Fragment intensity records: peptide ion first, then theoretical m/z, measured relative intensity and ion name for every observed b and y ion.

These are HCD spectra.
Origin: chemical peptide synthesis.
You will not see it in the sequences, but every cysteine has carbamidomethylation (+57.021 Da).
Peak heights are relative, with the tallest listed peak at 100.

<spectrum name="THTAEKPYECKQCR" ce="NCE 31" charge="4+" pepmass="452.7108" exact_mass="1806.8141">
<productMz>175.119 239.114 335.150 340.162 376.171 380.836 411.199 423.534 440.692 463.208 464.730 490.227 522.224 523.910 529.251 540.241 569.596 570.750 591.303 609.266 634.797 668.336 673.314 699.319 734.837 737.343 751.334 880.376 1043.440 1140.492</productMz>
<rel_int>11.0 61.0 18.0 14.0 20.0 40.0 6.0 5.0 7.0 27.0 3.0 7.0 51.0 34.0 2.0 13.0 5.0 100.0 9.0 4.0 13.0 3.0 2.0 9.0 6.0 3.0 15.0 14.0 9.0 8.0</rel_int>
<annotation>"y1" "b2" "y2" "b3" "y5²⁺" "y8³⁺" "b4" "y9³⁺" "y6²⁺" "y3" "b8²⁺" "y11³⁺" "y7²⁺" "y12³⁺" "b9²⁺" "b5" "y13³⁺" "y8²⁺" "y4" "b10²⁺" "y9²⁺" "b6" "b11²⁺" "y10²⁺" "y11²⁺" "b12²⁺" "y5" "y6" "y7" "y8"</annotation>
</spectrum>

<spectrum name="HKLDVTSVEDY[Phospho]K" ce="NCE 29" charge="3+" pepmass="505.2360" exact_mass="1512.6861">
<productMz>147.113 247.640 266.161 297.174 347.698 367.144 379.245 390.142 391.214 410.660 440.748 461.184 494.272 505.169 562.783 593.341 634.212 694.388 733.280 781.420 820.312 880.489 921.360</productMz>
<rel_int>15.0 6.0 6.0 11.0 11.0 13.0 2.0 56.0 20.0 4.0 7.0 4.0 23.0 100.0 5.0 22.0 96.0 13.0 54.0 19.0 81.0 2.0 12.0</rel_int>
<annotation>"y1" "b4²⁺" "b2" "b5²⁺" "b6²⁺" "y5²⁺" "b3" "y2" "b7²⁺" "y6²⁺" "b8²⁺" "y7²⁺" "b4" "y3" "b10²⁺" "b5" "y4" "b6" "y5" "b7" "y6" "b8" "y7"</annotation>
</spectrum>

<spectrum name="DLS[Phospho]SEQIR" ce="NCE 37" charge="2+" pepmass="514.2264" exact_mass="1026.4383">
<productMz>175.119 229.118 288.203 416.262 456.713 545.304 632.336 799.335</productMz>
<rel_int>100.0 21.0 41.0 87.0 4.0 82.0 100.0 15.0</rel_int>
<annotation>"y1" "b2" "y2" "y3" "y7²⁺" "y4" "y5" "y6"</annotation>
</spectrum>